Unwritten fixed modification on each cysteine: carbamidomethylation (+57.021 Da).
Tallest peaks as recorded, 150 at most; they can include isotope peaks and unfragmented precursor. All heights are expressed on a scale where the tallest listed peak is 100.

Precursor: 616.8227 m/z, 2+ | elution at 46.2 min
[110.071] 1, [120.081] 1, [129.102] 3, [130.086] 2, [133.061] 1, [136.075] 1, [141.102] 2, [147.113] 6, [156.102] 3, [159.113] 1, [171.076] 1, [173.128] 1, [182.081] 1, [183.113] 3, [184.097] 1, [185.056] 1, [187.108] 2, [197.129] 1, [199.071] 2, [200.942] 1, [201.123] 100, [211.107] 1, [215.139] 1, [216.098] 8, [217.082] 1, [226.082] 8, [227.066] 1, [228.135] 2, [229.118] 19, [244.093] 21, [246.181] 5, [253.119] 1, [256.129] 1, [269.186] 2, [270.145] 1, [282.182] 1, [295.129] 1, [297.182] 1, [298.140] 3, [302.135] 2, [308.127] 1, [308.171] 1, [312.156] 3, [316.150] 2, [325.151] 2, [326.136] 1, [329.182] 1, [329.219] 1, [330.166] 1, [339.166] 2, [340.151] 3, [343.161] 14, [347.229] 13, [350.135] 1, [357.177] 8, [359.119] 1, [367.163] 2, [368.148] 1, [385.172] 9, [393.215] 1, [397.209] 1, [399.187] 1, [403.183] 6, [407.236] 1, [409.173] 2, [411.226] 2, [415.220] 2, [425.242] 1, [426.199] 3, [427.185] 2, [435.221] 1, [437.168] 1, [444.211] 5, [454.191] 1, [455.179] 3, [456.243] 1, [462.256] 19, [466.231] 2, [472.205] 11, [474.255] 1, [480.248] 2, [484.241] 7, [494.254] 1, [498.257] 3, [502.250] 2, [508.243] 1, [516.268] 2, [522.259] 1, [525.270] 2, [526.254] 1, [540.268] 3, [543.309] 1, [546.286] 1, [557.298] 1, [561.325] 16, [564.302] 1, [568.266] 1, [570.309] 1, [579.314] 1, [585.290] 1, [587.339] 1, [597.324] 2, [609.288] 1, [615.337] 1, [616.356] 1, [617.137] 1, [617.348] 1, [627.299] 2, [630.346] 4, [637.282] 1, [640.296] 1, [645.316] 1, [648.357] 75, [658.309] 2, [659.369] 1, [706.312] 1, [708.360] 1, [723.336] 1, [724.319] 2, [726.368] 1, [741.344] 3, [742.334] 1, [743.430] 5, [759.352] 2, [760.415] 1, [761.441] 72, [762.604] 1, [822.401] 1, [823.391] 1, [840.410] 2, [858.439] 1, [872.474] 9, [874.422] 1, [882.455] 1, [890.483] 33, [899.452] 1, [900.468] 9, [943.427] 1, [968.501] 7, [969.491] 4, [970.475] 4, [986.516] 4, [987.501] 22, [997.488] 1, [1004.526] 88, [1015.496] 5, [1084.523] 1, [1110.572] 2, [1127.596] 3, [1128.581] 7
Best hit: DINELSVDTVK, 99%
Formula: C52H89N13O21; Monoisotopic mass: 1231.6296 Da; Precursor mass error: +1.0 ppm; Precursor neutral mass: 1231.631 Da; Stretches of unproven order: D1-I2
Peak identities: 129.102 y1-H2O | 130.086 y1-NH3 | 147.113 y1 | 159.113 internal SV-CO | 187.108 internal SV | 199.071 internal DT-H2O | 201.123 a2 | 211.107 b2-H2O | 216.098 internal NE-CO | 217.082 internal DT | 226.082 internal NE-H2O | 228.135 internal IN | 229.118 b2 | 244.093 internal NE | 246.181 y2 | 298.140 internal VDT-H2O | 302.135 internal SVD | 312.156 internal ELS-H2O | 316.150 internal VDT | 325.151 b3-H2O | 326.136 b3-NH3 | 329.219 y3-H2O | 330.166 internal ELS | 339.166 internal INE-H2O | 343.161 b3 | 347.229 y3 | 357.177 internal INE | 403.183 internal SVDT | 415.220 internal LSVD | 444.211 a4 | 454.191 b4-H2O | 455.179 b4-NH3 | 462.256 y4 | 472.205 b4 | 494.254 y9-NH3 2+ | 543.309 y5-H2O | 561.325 y5 | 568.266 b5-NH3 | 585.290 b5 | 630.346 y6-H2O | 648.357 y6 | 743.430 y7-H2O | 761.441 y7 | 872.474 y8-H2O | 890.483 y8 | 986.516 y9-H2O | 987.501 y9-NH3 | 1004.526 y9

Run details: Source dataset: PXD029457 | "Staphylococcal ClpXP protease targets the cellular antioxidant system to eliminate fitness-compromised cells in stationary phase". Biological source: Staphylococcus aureus. Proteins were cut into peptides with trypsin. Instrument for these spectra: Orbitrap Fusion Lumos.